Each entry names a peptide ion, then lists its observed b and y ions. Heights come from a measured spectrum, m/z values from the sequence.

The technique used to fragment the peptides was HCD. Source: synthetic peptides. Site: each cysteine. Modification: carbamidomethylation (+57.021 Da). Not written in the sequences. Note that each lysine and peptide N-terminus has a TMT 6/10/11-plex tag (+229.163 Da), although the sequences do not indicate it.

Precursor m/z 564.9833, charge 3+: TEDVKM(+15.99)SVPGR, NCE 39
175.119 <51> "y(1)"
329.193 <32> "y(3)"
331.218 <15> "b(1)"
428.262 <25> "y(4)"
460.260 <12> "b(2)"
510.297 <5> "y(7)²⁺"
515.294 <16> "y(5)"
516.310 <41> "b(5)²⁺"
559.831 <30> "y(8)²⁺"
575.287 <100> "b(3)"
589.828 <7> "b(6)²⁺"
633.344 <18> "b(7)²⁺"
674.356 <11> "b(4)"
682.878 <22> "b(8)²⁺"
759.916 <8> "b(10)²⁺"

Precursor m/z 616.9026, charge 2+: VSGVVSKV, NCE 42
329.239 <95> "b(1)"
416.271 <36> "b(2)"
473.292 <63> "b(3)"
475.344 <29> "y(2)"
558.363 <17> "b(7)²⁺"
562.376 <84> "y(3)"
572.361 <100> "b(4)"
661.445 <44> "y(4)"
671.429 <54> "b(5)"
758.461 <24> "b(6)"
760.513 <10> "y(5)"
817.534 <21> "y(6)"
904.567 <57> "y(7)"

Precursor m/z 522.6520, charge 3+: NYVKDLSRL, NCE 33
132.102 <3> "y(1)"
288.203 <1> "y(2)"
344.213 <5> "b(1)"
375.235 <9> "y(3)"
480.806 <3> "y(6)²⁺"
482.305 <10> "b(4)²⁺"
488.319 <41> "y(4)"
507.276 <7> "b(2)"
530.340 <5> "y(7)²⁺"
539.818 <100> "b(5)²⁺"
596.361 <14> "b(6)²⁺"
603.346 <2> "y(5)"
606.345 <1> "b(3)"
611.871 <7> "y(8)²⁺"
639.877 <14> "b(7)²⁺"

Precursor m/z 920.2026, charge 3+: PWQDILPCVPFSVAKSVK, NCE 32
376.276 <40> "y(1)"
562.376 <20> "y(3)"
710.950 <100> "y(9)²⁺"
756.388 <60> "b(4)"
869.472 <40> "b(5)"
889.026 <100> "y(12)²⁺"
945.568 <20> "y(13)²⁺"
982.556 <80> "b(6)"
1420.893 <20> "y(9)"

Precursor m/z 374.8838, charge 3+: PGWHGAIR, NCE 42
175.119 <80> "y(1)"
277.164 <16> "y(5)²⁺"
288.203 <9> "y(2)"
327.223 <5> "b(1)"
354.195 <7> "b(4)²⁺"
359.240 <13> "y(3)"
382.706 <5> "b(5)²⁺"
384.244 <94> "b(2)"
416.262 <100> "y(4)"
553.320 <15> "y(5)"
570.324 <7> "b(3)"
796.421 <3> "y(7)"

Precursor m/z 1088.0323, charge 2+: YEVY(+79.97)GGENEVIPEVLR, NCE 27
175.119 <26> "y(1)"
288.203 <9> "y(2)"
387.271 <18> "y(3)"
393.234 <29> "b(1)"
522.276 <39> "b(2)"
613.367 <100> "y(5)"
621.345 <18> "b(3)"
726.451 <21> "y(6)"
825.519 <14> "y(7)"
864.374 <17> "b(4)"
921.396 <9> "b(5)"
978.417 <6> "b(6)"
1068.605 <10> "y(9)"
1107.460 <14> "b(7)"
1311.690 <12> "y(12)"
1350.545 <12> "b(9)"
1449.614 <15> "b(10)"
1562.698 <39> "b(11)"

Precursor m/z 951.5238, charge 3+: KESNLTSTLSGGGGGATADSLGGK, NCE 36
358.739 <7> "b(2)²⁺"
376.276 <29> "y(1)"
433.297 <29> "y(2)"
459.276 <26> "b(4)²⁺"
490.319 <100> "y(3)"
515.818 <34> "b(5)²⁺"
566.342 <53> "b(6)²⁺"
587.428 <10> "b(1)"
603.403 <32> "y(4)"
609.858 <61> "b(7)²⁺"
660.382 <81> "b(8)²⁺"
690.435 <86> "y(5)"
716.471 <11> "b(2)"
716.924 <42> "b(9)²⁺"
760.440 <39> "b(10)²⁺"
788.951 <12> "b(11)²⁺"
805.462 <54> "y(6)"
817.462 <21> "b(12)²⁺"
845.972 <22> "b(13)²⁺"
874.483 <23> "b(14)²⁺"
876.499 <54> "y(7)"
902.994 <36> "b(15)²⁺"
917.546 <16> "b(4)"
938.512 <26> "b(16)²⁺"
977.547 <52> "y(8)"
989.036 <7> "b(17)²⁺"
1024.555 <6> "b(18)²⁺"
1030.630 <19> "b(5)"
1048.584 <13> "y(9)"
1082.068 <12> "b(19)²⁺"
1105.605 <19> "y(10)"
1125.584 <10> "b(20)²⁺"
1131.677 <21> "b(6)"
1162.627 <22> "y(11)"
1218.709 <16> "b(7)"
1219.648 <20> "y(12)"
1276.669 <22> "y(13)"
1319.757 <14> "b(8)"
1333.691 <37> "y(14)"
1420.723 <37> "y(15)"
1432.841 <11> "b(9)"
1519.873 <6> "b(10)"
1533.807 <9> "y(16)"
1634.855 <4> "y(17)"
1721.887 <6> "y(18)"

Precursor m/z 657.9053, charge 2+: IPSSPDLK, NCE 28
343.254 <100> "b(1)"
351.223 <1> "y(4)²⁺"
376.276 <7> "y(1)"
394.739 <1> "y(5)²⁺"
440.307 <1> "b(2)"
486.782 <9> "y(7)²⁺"
489.360 <27> "y(2)"
527.339 <1> "b(3)"
614.371 <6> "b(4)"
701.440 <12> "y(4)"
788.472 <4> "y(5)"
826.451 <13> "b(6)"
875.504 <2> "y(6)"
939.535 <1> "b(7)"
972.556 <68> "y(7)"

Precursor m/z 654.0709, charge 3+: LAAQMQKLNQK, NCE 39
343.254 <78> "b(1)"
376.276 <100> "y(1)"
414.291 <52> "b(2)"
485.328 <37> "b(3)"
504.334 <28> "y(2)"
613.387 <64> "b(4)"
615.376 <25> "b(7)²⁺"
618.377 <60> "y(3)"
671.918 <14> "b(8)²⁺"
728.939 <13> "b(9)²⁺"
731.461 <39> "y(4)"
738.442 <16> "y(8)²⁺"
744.428 <24> "b(5)"
773.961 <25> "y(9)²⁺"
792.968 <16> "b(10)²⁺"
809.479 <58> "y(10)²⁺"
872.486 <28> "b(6)"

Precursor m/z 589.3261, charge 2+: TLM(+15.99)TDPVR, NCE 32
175.119 <12> "y(1)"
331.218 <3> "b(1)"
371.240 <100> "y(3)"
444.302 <2> "b(2)"
486.267 <2> "y(4)"
591.337 <1> "b(3)"
807.412 <40> "b(5)"
1003.533 <2> "b(7)"

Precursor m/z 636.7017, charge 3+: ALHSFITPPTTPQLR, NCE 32
175.119 <3> "y(1)"
276.179 <22> "b(3)²⁺"
301.207 <4> "b(1)"
319.695 <67> "b(4)²⁺"
393.229 <62> "b(5)²⁺"
406.735 <22> "y(7)²⁺"
414.291 <14> "b(2)"
449.771 <23> "b(6)²⁺"
455.261 <100> "y(8)²⁺"
500.295 <10> "b(7)²⁺"
505.785 <3> "y(9)²⁺"
513.314 <11> "y(4)"
548.821 <5> "b(8)²⁺"
551.350 <19> "b(3)"
614.362 <6> "y(5)"
638.382 <20> "b(4)"
715.410 <11> "y(6)"
785.451 <19> "b(5)"
812.462 <54> "y(7)"
898.535 <14> "b(6)"
909.515 <97> "y(8)"
999.582 <11> "b(7)"
1010.563 <27> "y(9)"
1123.647 <6> "y(10)"
1270.715 <1> "y(11)"

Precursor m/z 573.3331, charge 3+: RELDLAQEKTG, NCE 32
177.087 <4> "y(2)"
193.639 <1> "b(1)²⁺"
258.161 <6> "b(2)²⁺"
314.703 <2> "b(3)²⁺"
372.216 <100> "b(4)²⁺"
386.271 <2> "b(1)"
396.227 <3> "y(5)²⁺"
428.758 <15> "b(5)²⁺"
464.277 <25> "b(6)²⁺"
515.314 <11> "b(2)"
528.306 <26> "b(7)²⁺"
534.345 <32> "y(3)"
592.827 <24> "b(8)²⁺"
663.387 <33> "y(4)"
743.425 <15> "b(4)"
771.456 <6> "b(9)²⁺"
791.446 <23> "y(5)"
856.509 <6> "b(5)"
862.483 <12> "y(6)"
927.546 <11> "b(6)"
975.567 <29> "y(7)"
1055.605 <3> "b(7)"
1184.647 <2> "b(8)"
1203.678 <2> "y(9)"

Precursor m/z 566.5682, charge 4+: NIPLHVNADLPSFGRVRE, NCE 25
402.750 <83> "b(5)²⁺"
452.284 <33> "b(6)²⁺"
530.799 <50> "y(9)²⁺"
532.946 <33> "y(14)³⁺"
602.338 <33> "b(9)²⁺"
667.434 <50> "b(4)"
680.852 <100> "y(12)²⁺"
730.386 <83> "y(13)²⁺"

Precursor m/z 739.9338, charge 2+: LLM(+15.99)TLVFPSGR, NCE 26
175.119 <25> "y(1)"
343.254 <92> "b(1)"
416.225 <58> "y(4)"
456.338 <50> "b(2)"
563.294 <54> "y(5)"
603.374 <24> "b(3)"
662.362 <32> "y(6)"
704.421 <13> "b(4)"
775.446 <19> "y(7)"
817.505 <26> "b(5)"
876.494 <38> "y(8)"
916.574 <79> "b(6)"
1023.529 <42> "y(9)"
1063.642 <100> "b(7)"
1136.613 <67> "y(10)"